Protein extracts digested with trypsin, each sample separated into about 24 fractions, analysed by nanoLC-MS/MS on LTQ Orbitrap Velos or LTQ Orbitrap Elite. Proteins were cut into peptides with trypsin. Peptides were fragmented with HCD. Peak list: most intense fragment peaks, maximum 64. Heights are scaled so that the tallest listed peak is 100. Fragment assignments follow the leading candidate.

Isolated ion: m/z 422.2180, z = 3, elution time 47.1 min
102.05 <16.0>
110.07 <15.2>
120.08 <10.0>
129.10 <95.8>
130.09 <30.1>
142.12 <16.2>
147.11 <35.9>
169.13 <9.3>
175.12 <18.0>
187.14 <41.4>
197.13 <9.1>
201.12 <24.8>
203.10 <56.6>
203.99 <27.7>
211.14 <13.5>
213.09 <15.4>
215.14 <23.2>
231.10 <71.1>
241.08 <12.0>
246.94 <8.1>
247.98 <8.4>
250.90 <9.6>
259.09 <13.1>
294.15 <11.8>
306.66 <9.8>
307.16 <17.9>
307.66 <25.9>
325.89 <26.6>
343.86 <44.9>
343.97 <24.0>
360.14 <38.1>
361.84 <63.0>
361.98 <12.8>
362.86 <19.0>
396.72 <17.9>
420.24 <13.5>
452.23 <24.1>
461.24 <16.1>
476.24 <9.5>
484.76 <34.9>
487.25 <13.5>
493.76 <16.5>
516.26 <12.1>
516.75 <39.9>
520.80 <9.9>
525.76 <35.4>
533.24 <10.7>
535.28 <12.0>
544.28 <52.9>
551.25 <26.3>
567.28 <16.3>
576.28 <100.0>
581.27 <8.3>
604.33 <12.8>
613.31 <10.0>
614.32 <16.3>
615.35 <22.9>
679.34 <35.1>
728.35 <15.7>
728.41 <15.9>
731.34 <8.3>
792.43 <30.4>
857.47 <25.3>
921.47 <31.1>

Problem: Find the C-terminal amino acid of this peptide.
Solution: K (lysine).

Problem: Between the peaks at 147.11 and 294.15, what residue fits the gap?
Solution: Observed difference: 147.04. Matching residue: methionine (M) with oxidation. Residue mass: 147.04.

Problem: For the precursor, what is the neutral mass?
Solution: 1263.632 Da, i.e. (m/z − 1.00728) × 3.

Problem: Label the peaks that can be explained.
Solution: y1 +K 147.11, y2 +M[Oxidation] 294.15, y4 +EQ 551.25, y5 +K 679.34, y6 +L 792.43, y6^2 396.72, y7 +E 921.47, y7^2 461.24, y8^2 +E 525.76, y9^2 +T 576.28, b2 +LT 215.14, y1-H2O 129.10, y1-NH3 130.09, y4-CH4SO 487.25, y4-H2O 533.24, y5-CH4SO 615.35, y7-CH4SO 857.47, y7-H2O^2 452.23, y8-CH4SO^2 493.76, y8-H2O^2 516.75, y9-CH4SO^2 544.28, y9-H2O^2 567.28, b2-H2O 197.13, a2 187.14, int TEE 360.14, imm E 102.05

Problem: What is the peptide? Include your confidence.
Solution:
1. LTEELKEQM[Oxidation]K, 0.99

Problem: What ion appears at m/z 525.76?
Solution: m/z 525.76, ion y8^2, the last 8 residues (EELKEQMK), charge 2+.

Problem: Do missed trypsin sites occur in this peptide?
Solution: Yes, 1: after K6.

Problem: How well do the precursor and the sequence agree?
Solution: Using the theoretical m/z of 422.2200, one obtains an error of -4.6 ppm.

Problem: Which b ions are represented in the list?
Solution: b2.